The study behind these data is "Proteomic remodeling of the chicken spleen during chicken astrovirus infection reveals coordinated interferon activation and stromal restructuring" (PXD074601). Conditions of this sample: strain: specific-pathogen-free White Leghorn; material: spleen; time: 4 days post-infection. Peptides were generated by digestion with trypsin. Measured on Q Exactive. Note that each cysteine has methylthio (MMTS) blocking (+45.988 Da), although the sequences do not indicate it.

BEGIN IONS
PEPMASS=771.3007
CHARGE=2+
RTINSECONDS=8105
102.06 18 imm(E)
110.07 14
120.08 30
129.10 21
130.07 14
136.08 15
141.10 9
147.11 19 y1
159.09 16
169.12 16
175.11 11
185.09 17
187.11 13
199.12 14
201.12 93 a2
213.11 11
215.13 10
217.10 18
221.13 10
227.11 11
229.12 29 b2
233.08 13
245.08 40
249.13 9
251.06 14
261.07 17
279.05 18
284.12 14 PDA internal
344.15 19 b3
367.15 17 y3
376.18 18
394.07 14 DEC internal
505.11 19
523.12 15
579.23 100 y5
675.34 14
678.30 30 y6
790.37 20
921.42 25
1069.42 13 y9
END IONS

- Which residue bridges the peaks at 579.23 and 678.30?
  The gap amounts to 99.07; the matching residue is valine (V) at residue mass 99.07.

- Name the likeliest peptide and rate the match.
  * DIDECEIVPDACK 0.99
Likely co-fragmented peptide: ECEDVMDWINDK, charge 2, m/z 771.80; its peaks: 279.05 [b2] | 376.18 [y3] | 523.12 [b4] | 675.34 [y5] | 790.37 [y6] | 921.42 [y7]